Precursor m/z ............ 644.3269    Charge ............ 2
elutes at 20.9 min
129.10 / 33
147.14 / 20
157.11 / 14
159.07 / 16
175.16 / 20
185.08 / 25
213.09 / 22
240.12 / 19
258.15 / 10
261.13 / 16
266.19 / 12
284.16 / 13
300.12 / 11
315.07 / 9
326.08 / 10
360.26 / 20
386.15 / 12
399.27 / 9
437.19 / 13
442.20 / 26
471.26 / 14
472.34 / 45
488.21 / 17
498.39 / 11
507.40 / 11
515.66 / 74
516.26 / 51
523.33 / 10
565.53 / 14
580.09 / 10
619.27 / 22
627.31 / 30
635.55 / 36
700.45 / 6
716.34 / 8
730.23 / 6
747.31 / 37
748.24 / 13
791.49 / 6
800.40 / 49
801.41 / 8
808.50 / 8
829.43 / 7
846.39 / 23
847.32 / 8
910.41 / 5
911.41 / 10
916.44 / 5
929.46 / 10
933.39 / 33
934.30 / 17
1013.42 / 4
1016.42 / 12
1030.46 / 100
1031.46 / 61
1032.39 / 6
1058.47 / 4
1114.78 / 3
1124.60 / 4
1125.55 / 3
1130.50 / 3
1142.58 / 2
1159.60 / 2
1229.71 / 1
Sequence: ASVPSVQMQGQR
Conf.: 99%
Mods: none | Formula: C52H90N18O18S | Theoretical neutral mass: 1286.6401 Da | Precursor error: -0.7 ppm | Intensity explained: 61% | Measured neutral mass: 1286.639 Da | Residues the ladder does not order: A1-S2, G10-Q11
Peak annotations: {"y(1)-H2O": 157.11, "b(2)": 159.07, "y(1)": 175.16, "b(3)-H2O": 240.12, "b(3)": 258.15, "y(3)": 360.26, "b(5)": 442.20, "y(4)-NH3": 471.26, "y(4)": 488.21, "y(9)++": 515.66, "b(6)-H2O": 523.33, "y(10)++": 565.53, "y(5)": 619.27, "precursor-H2O++": 635.55, "y(6)-NH3": 730.23, "y(6)": 747.31, "y(6) isotope": 748.24, "b(8)": 800.40, "b(8) isotope": 801.41, "y(7)-NH3": 829.43, "y(7)": 846.39, "y(7) isotope": 847.32, "b(9)-H2O": 910.41, "b(9)-NH3": 911.41, "y(8)-NH3": 916.44, "y(8)": 933.39, "y(8) isotope": 934.30, "y(9)-NH3": 1013.42, "y(9)": 1030.46, "y(9) isotope": 1031.46}

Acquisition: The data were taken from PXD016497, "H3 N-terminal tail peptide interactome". Organism(s): Xenopus laevis. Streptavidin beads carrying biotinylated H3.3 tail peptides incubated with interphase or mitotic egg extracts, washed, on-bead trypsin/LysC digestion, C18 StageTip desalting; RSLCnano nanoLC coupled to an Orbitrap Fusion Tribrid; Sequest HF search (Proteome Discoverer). Conditions of this sample: material: egg extract; extract: biotinylated H3.3 N-terminal tail peptide pull-down, streptavidin beads. Enzyme used for proteolysis: trypsin. The peptide ions were fragmented by HCD. Fragment tolerance: 0.5 m/z.